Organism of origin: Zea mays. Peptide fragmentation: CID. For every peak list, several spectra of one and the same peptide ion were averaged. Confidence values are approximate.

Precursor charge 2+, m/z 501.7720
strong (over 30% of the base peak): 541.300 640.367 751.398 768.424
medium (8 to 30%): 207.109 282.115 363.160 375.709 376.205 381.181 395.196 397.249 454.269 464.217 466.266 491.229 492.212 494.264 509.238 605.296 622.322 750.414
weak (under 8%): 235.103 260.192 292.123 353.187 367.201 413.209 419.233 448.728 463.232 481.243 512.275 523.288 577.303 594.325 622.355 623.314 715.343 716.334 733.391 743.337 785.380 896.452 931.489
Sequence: AYQVSGHLK - 99%
PTMs: none | Calculated monoisotopic mass: 1001.5294 Da | Explained intensity: 77% | Backbone bonds with an ion: 7 of 8
Ion assignments:
260.192: y2+
397.249: y3+
454.269: y4+
541.300: y5+
640.367: y6+
768.424: y7+
931.489: y8+
235.103: b2+
363.160: b3+
743.337: b7+
523.288: y5-H2O+
622.355: y6-H2O+
750.414: y7-H2O+
751.398: y7-NH3+
375.709: y7-H2O++
376.205: y7-NH3++
207.109: a2+
715.343: a7+
282.115: int(SGH)
292.123: int(YQ)
381.181: int(VSGH)
395.196: int(SGHL)
716.334: a7+ isotope